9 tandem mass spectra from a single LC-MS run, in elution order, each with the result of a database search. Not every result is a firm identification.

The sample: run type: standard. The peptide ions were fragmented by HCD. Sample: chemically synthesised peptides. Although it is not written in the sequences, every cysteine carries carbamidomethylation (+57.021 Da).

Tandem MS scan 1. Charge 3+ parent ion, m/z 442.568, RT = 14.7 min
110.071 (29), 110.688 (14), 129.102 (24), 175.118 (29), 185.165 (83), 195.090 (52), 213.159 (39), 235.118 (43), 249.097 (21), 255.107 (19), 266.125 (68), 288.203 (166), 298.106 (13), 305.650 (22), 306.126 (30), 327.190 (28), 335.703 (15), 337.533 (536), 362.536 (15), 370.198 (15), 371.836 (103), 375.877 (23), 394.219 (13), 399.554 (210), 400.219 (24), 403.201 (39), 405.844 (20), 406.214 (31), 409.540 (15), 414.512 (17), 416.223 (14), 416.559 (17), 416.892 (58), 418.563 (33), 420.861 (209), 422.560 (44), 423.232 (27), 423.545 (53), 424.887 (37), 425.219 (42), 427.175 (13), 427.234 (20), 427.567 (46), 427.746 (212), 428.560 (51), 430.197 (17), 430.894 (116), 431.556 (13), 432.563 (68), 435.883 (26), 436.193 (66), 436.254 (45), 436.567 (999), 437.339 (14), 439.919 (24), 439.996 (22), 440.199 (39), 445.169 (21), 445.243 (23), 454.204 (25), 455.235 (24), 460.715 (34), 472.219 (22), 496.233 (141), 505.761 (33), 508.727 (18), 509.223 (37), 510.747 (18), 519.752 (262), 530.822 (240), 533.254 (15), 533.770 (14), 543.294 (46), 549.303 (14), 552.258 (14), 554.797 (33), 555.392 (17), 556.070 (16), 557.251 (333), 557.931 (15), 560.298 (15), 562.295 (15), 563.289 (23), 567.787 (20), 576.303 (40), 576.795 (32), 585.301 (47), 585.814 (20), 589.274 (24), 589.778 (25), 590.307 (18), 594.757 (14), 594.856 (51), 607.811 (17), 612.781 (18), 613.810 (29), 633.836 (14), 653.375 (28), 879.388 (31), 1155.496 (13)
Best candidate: EADRPSPRELR
Chance of being right: 95%
Modified residues: none
Formula: C54H92N20O19
Marked peaks: y1+ (175.118); y2+ (288.203); y5++ (335.703); y7++ (427.746); y8+++ (337.533); y9+++ (375.877); y10+++ (399.554); b4+ (472.219); b8++ (455.235); b9++ (519.752); b10++ (576.303); y3-NH3+ (400.219); y5-NH3+ (653.375); y5-NH3++ (327.190); y9-NH3++ (554.797); y10-NH3++ (590.307); b3-H2O+ (298.106); b4-H2O+ (454.204); b9-H2O++ (510.747); b10-NH3++ (567.787); precursor-H2O+++ (436.567)

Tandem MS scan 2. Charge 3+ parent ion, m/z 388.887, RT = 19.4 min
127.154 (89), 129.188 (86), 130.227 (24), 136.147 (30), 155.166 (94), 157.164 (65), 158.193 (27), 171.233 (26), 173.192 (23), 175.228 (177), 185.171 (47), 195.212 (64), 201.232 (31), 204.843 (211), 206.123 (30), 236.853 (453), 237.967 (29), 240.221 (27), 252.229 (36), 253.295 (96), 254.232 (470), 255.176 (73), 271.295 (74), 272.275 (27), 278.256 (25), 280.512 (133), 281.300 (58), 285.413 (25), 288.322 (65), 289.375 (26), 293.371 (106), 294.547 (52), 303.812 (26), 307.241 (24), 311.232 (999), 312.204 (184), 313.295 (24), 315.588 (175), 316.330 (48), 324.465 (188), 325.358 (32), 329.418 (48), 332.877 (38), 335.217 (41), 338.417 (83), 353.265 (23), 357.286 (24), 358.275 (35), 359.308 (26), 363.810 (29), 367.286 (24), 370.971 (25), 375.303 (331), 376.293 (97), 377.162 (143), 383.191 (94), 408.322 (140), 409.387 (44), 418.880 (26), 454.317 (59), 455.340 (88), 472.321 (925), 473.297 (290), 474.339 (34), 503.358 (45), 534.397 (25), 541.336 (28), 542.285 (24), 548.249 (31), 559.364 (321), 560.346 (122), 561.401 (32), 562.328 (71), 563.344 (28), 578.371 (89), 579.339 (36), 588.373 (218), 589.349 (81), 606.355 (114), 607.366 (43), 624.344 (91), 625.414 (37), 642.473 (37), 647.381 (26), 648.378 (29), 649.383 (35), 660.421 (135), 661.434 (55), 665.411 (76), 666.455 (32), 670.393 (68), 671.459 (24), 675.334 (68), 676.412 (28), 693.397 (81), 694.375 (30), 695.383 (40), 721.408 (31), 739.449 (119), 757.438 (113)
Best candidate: RPGPPTSPSIR
Chance of being right: 60%
Marked peaks: y5-NH3+ (542.285)

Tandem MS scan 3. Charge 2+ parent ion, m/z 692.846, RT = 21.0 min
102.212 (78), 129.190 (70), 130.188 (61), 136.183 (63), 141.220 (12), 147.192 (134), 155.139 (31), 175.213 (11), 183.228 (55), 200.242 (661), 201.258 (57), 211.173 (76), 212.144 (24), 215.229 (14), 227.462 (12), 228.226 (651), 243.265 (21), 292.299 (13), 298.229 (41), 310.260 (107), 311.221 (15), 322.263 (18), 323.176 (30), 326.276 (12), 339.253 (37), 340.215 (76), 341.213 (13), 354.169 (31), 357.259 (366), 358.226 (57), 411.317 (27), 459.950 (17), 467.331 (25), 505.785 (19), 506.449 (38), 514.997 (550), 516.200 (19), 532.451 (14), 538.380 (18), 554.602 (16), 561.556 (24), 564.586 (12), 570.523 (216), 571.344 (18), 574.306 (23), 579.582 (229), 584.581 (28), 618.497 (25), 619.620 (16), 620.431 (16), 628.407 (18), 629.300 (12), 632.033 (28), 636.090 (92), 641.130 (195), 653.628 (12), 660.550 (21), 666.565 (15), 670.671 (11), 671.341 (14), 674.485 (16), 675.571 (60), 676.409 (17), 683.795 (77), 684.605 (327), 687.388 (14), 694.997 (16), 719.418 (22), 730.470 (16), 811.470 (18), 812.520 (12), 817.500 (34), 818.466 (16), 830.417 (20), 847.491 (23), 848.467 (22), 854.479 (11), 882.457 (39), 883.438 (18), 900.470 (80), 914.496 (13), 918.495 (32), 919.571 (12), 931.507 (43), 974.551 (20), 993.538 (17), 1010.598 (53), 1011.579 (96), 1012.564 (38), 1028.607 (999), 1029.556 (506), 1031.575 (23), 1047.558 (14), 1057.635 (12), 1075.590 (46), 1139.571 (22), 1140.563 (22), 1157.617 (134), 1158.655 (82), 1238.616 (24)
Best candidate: NLEPNSRYTYK
Chance of being right: 60%
Marked peaks: y9-H2O+ (1139.571)

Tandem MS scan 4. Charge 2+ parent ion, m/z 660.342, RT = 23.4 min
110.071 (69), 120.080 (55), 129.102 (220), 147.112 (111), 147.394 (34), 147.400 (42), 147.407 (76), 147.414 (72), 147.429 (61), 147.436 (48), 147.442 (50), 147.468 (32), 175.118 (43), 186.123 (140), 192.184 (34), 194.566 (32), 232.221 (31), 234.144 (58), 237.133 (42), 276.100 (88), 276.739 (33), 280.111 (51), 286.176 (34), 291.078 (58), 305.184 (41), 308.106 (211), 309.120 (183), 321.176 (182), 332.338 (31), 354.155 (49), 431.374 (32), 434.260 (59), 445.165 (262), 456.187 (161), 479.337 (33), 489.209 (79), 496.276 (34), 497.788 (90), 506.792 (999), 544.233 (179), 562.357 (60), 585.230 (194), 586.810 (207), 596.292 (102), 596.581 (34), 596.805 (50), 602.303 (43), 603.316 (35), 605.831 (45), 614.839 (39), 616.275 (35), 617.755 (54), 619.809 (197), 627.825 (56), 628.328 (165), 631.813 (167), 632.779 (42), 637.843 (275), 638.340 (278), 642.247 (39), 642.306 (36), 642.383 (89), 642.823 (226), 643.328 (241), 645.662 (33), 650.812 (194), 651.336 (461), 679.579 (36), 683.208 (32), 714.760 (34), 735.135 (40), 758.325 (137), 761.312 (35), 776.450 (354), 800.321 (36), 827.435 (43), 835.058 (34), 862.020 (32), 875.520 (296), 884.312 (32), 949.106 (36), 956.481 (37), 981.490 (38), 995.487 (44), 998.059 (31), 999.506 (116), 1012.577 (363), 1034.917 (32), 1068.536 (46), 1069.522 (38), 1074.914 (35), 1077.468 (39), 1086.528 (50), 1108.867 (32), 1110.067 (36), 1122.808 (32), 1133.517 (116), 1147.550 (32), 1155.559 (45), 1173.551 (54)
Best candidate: FCHVDVKISSK
Chance of being right: 99%
Modified residues: only the fixed ones
Formula: C58H94N16O17S
Marked peaks: y1+ (147.112); y2+ (234.144); y3+ (321.176); y4+ (434.260); y5+ (562.357); y7+ (776.450); y8+ (875.520); y9+ (1012.577); y9++ (506.792); y10++ (586.810); b2+ (308.106); b3+ (445.165); b4+ (544.233); b6+ (758.325); b8+ (999.506); y1-H2O+ (129.102); y9-H2O++ (497.788); b8-H2O+ (981.490); b9-H2O+ (1068.536); b9-NH3+ (1069.522); b10-H2O+ (1155.559); a2+ (280.111); precursor-H2O++ (651.336); int HV (237.133); Imm-H (110.071); Imm-F (120.080)

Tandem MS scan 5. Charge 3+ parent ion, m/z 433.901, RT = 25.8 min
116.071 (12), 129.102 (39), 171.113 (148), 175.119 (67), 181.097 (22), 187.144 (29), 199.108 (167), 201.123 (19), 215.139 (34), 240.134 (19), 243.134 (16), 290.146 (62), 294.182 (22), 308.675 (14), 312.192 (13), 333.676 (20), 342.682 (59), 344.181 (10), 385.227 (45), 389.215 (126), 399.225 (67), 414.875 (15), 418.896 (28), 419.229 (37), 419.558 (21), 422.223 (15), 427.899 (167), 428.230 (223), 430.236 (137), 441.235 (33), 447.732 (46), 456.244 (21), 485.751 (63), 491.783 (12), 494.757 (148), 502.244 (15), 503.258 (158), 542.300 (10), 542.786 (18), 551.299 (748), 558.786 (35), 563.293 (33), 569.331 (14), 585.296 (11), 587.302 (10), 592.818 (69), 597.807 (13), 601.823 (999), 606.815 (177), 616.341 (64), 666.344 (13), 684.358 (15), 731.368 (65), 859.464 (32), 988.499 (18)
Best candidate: PTLEKDLNVDR
Chance of being right: 99%
Modified residues: none
Formula: C55H94N16O20
Marked peaks: y1+ (175.119); y2+ (290.146); y3+ (389.215); y4+ (503.258); y5+ (616.341); y5++ (308.675); y6+ (731.368); y7+ (859.464); y7++ (430.236); y8+ (988.499); y8++ (494.757); y9++ (551.299); y10++ (601.823); b2+ (199.108); b3+ (312.192); b4+ (441.235); b5+ (569.331); b6+ (684.358); b6++ (342.682); b7++ (399.225); b8++ (456.244); b10++ (563.293); y8-H2O++ (485.751); y9-NH3++ (542.786); y10-H2O++ (592.818); b2-H2O+ (181.097); b3-H2O+ (294.182); b6-H2O+ (666.344); b6-H2O++ (333.676); b8-NH3++ (447.732); a2+ (171.113); precursor-H2O+++ (427.899); precursor-NH3+++ (428.230); int TL-CO (187.144); int TL (215.139); int LE (243.134); int TLE (344.181)

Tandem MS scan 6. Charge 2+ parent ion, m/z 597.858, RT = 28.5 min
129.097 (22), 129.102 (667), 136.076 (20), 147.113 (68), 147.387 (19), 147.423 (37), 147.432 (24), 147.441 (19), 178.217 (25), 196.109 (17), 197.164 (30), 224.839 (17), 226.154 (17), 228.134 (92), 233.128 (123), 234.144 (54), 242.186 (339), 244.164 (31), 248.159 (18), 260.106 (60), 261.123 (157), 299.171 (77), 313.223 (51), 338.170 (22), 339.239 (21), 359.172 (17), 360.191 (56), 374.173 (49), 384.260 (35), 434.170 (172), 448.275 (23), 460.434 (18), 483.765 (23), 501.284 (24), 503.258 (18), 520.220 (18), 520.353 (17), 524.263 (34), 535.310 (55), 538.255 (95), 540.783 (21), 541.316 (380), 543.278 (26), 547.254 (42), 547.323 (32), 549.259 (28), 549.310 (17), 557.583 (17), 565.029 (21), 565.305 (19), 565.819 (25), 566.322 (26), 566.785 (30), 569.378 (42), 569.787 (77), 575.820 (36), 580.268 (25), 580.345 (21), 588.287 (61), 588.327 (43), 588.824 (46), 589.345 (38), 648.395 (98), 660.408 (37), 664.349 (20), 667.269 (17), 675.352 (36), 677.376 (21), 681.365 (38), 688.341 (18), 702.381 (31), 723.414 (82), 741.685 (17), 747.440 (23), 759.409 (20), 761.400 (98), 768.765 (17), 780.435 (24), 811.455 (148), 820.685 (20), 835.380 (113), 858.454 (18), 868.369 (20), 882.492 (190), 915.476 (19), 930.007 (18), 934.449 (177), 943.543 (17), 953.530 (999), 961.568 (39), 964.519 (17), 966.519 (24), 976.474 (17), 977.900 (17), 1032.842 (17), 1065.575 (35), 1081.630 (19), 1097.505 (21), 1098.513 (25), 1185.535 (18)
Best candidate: IKAAYLSTISK
Chance of being right: 99%
Modified residues: none
Formula: C55H95N13O16
Marked peaks: y1+ (147.113); y2+ (234.144); y4+ (448.275); y5+ (535.310); y6+ (648.395); y7+ (811.455); y8+ (882.492); y9+ (953.530); y10+ (1081.630); y10++ (541.316); b2+ (242.186); b3+ (313.223); b4+ (384.260); b5+ (547.323); b6+ (660.408); b7+ (747.440); b9+ (961.568); y1-H2O+ (129.102); precursor-NH3++ (589.345); Imm-Y (136.076)

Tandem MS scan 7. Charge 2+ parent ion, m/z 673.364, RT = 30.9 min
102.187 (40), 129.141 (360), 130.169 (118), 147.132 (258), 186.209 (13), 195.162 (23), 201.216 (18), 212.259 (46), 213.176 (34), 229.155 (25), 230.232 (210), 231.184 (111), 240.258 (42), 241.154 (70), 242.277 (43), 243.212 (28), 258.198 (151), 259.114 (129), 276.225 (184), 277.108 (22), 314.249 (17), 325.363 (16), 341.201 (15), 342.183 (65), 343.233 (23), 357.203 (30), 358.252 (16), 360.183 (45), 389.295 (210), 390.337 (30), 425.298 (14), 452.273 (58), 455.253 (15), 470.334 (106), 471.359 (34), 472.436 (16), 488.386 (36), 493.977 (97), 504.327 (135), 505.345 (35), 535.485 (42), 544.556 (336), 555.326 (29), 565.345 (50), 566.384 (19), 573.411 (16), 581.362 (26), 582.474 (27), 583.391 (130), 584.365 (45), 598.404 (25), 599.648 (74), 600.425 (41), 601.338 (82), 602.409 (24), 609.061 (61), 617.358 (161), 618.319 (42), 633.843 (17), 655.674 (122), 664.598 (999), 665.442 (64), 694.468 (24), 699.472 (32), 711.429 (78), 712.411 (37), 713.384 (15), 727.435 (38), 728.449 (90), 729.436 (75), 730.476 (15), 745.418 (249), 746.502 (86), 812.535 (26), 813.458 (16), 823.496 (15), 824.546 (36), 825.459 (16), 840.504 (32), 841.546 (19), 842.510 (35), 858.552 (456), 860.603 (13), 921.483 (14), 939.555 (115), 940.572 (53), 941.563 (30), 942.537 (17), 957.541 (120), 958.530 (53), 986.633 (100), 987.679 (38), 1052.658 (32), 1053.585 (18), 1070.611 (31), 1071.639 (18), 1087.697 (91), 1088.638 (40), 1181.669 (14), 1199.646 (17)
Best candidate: EETKLQLDIEK
Chance of being right: 60%
Marked peaks: y5+ (617.358); y6+ (745.418); y9-NH3+ (1070.611); y10-NH3+ (1199.646)

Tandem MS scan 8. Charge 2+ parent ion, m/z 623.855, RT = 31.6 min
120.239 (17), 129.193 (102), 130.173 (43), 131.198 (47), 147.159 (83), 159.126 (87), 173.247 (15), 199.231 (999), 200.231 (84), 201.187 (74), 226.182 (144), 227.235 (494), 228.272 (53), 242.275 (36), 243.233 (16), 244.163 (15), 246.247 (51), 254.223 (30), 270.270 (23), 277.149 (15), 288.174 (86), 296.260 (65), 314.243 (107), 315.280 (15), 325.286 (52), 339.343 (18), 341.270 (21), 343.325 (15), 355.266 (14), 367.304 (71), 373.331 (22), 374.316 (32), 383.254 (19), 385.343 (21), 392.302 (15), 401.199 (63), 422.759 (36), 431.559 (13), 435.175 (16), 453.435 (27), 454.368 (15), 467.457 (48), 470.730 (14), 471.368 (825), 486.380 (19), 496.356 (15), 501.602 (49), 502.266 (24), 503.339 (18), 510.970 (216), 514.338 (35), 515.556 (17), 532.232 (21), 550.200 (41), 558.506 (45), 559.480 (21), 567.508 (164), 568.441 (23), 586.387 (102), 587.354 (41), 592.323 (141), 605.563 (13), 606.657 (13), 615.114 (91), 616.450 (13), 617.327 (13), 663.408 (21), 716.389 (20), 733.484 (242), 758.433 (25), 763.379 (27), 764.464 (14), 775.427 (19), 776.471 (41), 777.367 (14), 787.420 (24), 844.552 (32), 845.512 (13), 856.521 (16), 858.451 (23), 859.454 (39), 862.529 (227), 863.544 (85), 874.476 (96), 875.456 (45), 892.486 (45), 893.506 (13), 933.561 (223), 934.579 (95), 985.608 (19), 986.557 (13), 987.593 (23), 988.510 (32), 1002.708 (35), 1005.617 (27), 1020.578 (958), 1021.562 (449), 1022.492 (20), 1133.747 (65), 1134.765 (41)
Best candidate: ILSAEFDPKVK
Chance of being right: 60%
Marked peaks: y6-NH3+ (716.389); y9-NH3++ (502.266)

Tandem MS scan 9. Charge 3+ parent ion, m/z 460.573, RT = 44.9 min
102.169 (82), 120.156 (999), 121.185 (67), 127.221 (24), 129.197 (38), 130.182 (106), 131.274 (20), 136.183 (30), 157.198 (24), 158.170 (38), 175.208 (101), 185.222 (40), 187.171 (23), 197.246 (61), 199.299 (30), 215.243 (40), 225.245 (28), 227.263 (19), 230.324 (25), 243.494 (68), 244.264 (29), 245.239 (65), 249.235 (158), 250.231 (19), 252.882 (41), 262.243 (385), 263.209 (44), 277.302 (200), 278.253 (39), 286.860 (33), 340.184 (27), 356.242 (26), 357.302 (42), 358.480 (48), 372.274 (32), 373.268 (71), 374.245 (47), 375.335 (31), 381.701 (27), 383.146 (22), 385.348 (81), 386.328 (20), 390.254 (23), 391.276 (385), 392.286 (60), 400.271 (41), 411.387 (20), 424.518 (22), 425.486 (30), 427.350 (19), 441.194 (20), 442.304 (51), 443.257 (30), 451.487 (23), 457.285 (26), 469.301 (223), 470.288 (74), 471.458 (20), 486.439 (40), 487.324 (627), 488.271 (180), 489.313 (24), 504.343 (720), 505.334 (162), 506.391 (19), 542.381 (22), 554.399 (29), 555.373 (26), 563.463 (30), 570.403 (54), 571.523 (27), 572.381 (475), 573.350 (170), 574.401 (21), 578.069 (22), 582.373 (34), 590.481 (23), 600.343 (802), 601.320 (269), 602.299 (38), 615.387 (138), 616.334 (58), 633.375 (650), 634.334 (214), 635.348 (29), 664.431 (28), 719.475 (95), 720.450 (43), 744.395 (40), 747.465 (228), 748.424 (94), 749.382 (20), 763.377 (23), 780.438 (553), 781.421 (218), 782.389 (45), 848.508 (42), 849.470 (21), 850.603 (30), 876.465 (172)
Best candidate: RGWSIFELESR
Chance of being right: 60%
Marked peaks: y6-NH3+ (763.377)